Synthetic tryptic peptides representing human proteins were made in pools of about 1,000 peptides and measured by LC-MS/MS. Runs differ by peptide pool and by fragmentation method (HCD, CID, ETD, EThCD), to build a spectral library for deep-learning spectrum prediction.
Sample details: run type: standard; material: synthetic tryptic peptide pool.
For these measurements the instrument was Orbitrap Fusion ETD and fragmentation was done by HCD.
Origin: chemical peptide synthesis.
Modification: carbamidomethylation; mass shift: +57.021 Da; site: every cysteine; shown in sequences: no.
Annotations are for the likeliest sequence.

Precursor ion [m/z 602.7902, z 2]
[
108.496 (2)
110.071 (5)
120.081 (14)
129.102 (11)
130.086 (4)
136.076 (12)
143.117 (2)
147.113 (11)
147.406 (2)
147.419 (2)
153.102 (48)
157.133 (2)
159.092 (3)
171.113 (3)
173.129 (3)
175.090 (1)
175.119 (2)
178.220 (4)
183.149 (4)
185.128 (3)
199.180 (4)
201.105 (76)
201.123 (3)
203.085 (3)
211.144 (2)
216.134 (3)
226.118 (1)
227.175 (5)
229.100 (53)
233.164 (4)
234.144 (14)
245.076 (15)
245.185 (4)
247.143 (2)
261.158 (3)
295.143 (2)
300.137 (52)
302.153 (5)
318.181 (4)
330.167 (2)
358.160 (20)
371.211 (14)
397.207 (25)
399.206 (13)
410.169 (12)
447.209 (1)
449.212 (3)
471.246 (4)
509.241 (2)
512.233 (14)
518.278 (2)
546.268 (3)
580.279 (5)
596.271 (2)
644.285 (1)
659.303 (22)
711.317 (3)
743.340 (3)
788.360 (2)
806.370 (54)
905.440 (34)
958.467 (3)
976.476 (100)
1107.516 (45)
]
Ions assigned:
immonium F 120.08
y1-H2O 129.10
y1-NH3 130.09
immonium Y 136.08
internal AV-CO 143.12
y1 147.11
internal AV 171.11
internal MA-CO 175.09
a2 201.11
internal MA 203.09
y2-H2O 216.13
b2 229.10
y2 234.14
internal VF 247.14
internal FF 295.14
b3 300.14
internal MAV 302.15
internal AVF 318.18
a4 371.21
y3 397.21
b4 399.21
internal FFD 410.17
internal VFFD 509.24
y4 512.23
y5 659.30
y6-H2O 788.36
y6 806.37
y7 905.44
y8-H2O 958.47
y8 976.48
y9 1107.52
Putative IDs: {"PMAVFFDYSK": "99%"}
Modified residues: none | Formula: C58H81N11O15S | Theoretical neutral mass: 1203.5634 Da | Precursor mass error: +2.0 ppm | Explained intensity: 78% | Bonds covered: 9 of 9 | Precursor neutral mass: 1203.566 Da